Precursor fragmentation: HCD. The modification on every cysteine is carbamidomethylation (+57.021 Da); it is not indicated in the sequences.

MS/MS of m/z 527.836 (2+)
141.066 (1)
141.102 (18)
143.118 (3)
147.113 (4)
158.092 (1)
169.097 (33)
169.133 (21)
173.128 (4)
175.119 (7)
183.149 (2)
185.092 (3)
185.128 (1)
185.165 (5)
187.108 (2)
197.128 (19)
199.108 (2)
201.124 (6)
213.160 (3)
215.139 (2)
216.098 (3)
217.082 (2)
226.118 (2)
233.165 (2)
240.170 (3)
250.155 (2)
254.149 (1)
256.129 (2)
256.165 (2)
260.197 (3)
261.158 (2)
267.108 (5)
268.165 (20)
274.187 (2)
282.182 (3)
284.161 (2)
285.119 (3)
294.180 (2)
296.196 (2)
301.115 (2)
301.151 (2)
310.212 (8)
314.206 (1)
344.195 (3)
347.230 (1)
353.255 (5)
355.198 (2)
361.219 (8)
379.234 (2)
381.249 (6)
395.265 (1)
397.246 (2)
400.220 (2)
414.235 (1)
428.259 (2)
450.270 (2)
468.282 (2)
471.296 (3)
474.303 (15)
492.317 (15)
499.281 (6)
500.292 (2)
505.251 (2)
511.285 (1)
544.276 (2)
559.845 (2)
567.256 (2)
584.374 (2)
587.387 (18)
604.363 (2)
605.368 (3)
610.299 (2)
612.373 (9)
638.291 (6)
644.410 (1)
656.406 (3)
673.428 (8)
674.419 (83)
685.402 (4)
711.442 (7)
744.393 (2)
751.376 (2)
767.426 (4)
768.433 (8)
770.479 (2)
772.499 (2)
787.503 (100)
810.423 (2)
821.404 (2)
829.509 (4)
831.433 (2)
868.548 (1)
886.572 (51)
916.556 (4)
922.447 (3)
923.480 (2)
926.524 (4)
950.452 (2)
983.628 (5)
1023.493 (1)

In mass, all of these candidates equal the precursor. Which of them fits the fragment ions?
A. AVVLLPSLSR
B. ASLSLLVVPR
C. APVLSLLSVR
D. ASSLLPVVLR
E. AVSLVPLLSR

Candidate C: APVLSLLSVR.

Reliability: 99%
Annotation:
m/z 141.102: a2
m/z 158.092: y1-NH3
m/z 169.097: b2
m/z 169.133: int. PV-CO
m/z 173.128: int. LS-CO
m/z 175.119: y1
m/z 185.165: int. VL-CO
m/z 187.108: int. SV
m/z 197.128: int. PV
m/z 201.124: int. LS
m/z 213.160: int. VL
m/z 240.170: a3
m/z 250.155: b3-H2O
m/z 268.165: b3
m/z 274.187: y2
m/z 296.196: int. LSL-H2O
m/z 310.212: int. PVL
m/z 314.206: int. LSL
m/z 344.195: y3-NH3
m/z 353.255: a4
m/z 361.219: y3
m/z 381.249: b4
m/z 397.246: int. PVLS
m/z 450.270: b5-H2O
m/z 468.282: b5
m/z 474.303: y4
m/z 492.317: y9^2
m/z 587.387: y5
m/z 656.406: y6-H2O
m/z 674.419: y6
m/z 770.479: y7-NH3
m/z 787.503: y7
m/z 886.572: y8
m/z 983.628: y9